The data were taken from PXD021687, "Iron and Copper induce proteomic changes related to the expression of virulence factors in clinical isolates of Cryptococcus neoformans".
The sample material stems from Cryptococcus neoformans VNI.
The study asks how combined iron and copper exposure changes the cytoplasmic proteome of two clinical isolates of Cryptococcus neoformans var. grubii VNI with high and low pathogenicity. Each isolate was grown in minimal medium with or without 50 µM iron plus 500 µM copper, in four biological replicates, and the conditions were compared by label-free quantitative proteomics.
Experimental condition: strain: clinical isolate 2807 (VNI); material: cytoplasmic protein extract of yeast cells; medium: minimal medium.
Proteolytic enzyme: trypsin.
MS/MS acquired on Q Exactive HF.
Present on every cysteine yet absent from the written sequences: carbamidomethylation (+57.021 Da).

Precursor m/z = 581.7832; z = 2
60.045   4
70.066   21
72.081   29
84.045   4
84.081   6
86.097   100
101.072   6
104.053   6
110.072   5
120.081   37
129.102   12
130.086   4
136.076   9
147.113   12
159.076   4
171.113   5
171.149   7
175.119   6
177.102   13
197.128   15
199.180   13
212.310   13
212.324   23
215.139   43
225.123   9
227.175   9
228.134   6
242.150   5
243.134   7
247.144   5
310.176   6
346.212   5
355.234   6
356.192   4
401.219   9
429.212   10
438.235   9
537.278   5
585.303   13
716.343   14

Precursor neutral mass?
A neutral mass of 1161.552 Da follows from (m/z − 1.00728) × 2.

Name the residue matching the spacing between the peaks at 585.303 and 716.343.
The gap comes to 131.040. The residue that fits is methionine (M), residue mass 131.040.

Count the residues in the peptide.
Peptide length = 10 residues.

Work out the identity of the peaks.
147.113 → y1 +K
310.176 → y2 +Y
438.235 → y4 +GA
585.303 → y5 +F
716.343 → y6 +M
243.134 → b2 +EI
129.102 → y1-H2O
130.086 → y1-NH3
225.123 → b2-H2O
429.212 → b4-H2O
215.139 → a2
171.113 → IG internal
84.045 → E-H2O immonium
84.081 → K-NH3 immonium
86.097 → L/I immonium
104.053 → M immonium
120.081 → F immonium
136.076 → Y immonium

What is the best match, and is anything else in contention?
EIGFMFGAYK
Probability correct: 99%

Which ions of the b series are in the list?
b2.

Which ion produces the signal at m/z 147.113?
mz=147.113; ion=y1; description=the last residue (K), charge 1+